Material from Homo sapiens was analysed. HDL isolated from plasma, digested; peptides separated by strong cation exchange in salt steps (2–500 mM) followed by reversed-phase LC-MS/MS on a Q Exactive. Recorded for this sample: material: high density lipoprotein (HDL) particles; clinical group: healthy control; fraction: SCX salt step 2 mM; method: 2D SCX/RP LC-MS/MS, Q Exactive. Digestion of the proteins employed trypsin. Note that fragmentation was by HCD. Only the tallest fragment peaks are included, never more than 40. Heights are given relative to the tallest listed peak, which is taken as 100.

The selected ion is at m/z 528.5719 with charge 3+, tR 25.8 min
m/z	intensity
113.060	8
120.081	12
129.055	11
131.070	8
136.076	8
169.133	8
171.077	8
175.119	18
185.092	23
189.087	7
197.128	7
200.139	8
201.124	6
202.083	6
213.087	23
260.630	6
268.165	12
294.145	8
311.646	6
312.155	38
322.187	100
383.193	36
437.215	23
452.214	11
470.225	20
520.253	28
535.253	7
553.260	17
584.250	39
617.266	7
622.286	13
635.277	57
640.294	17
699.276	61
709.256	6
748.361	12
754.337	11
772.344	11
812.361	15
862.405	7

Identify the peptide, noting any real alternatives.
DPVASTSNLDM[Oxidation]DFR, probability 98%

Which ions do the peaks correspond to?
{"120.081": "imm F", "169.133": "int(PV-CO)", "171.077": "int(ST-H2O)", "175.119": "y(1)", "185.092": "a(2)", "189.087": "int(ST)", "197.128": "int(PV)", "202.083": "int(SN)", "213.087": "b(2)", "268.165": "int(PVA)", "294.145": "b(3)-H2O", "312.155": "b(3)", "322.187": "y(2)", "383.193": "b(4)", "437.215": "y(3)", "452.214": "b(5)-H2O", "470.225": "b(5)", "520.253": "y(4)-CH4SO", "553.260": "b(6)-H2O", "584.250": "y(4)", "635.277": "y(5)-CH4SO", "640.294": "b(7)-H2O", "699.276": "y(5)", "748.361": "y(6)-CH4SO", "754.337": "b(8)-H2O", "772.344": "b(8)", "812.361": "y(6)", "862.405": "y(7)-CH4SO"}

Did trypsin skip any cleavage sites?
None.

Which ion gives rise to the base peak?
m/z 322.187 is assigned as y(2), that is, the last 2 residues (FR), charge 1+.